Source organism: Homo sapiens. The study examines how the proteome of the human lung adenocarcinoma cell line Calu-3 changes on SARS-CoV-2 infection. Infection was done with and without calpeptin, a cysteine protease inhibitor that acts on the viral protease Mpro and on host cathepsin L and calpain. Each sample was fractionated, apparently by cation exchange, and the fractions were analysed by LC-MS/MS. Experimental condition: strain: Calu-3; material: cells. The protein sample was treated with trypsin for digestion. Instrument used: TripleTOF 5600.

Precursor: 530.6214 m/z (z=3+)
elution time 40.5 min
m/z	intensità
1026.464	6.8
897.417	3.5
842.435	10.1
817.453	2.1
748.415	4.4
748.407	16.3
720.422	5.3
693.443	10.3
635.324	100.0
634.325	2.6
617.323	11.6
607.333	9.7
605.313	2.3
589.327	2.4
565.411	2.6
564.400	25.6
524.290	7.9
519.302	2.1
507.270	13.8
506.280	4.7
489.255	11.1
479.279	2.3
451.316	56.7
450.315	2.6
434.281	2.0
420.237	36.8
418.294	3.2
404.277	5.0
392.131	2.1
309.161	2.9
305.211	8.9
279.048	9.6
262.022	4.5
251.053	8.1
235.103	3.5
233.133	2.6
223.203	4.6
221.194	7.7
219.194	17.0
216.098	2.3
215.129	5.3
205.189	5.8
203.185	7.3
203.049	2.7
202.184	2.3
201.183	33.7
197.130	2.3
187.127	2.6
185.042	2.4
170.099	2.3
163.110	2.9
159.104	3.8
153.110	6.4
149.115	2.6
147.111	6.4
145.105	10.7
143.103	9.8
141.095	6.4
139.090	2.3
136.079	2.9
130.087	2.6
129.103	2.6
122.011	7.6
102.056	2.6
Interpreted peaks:
216.098,internal SQ
251.053,internal C[Methylthio]E-CO
279.048,internal C[Methylthio]E
305.211,tag ion
392.131,internal IC[Methylthio]E
420.237,b1
451.316,y1
479.279,a2
489.255,b2-H2O
507.270,b2
564.400,y2
607.333,a3
617.323,b3-H2O
635.324,b3
693.443,y3
748.415,b4
842.435,y4
897.417,b5
1026.464,b6
Best match: [iTRAQ8plex]-DSQIC[Methylthio]ELK[iTRAQ8plex] (firm, 99%)
PTMs: an iTRAQ 8-plex tag on the N-terminus, methylthio (MMTS) blocking on C5 and an iTRAQ 8-plex tag on K8
Calculated mass: 1588.8414 Da
Error: +0.6 ppm
Matched intensity: 58%
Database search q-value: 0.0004
Precursor neutral mass: 1588.842 Da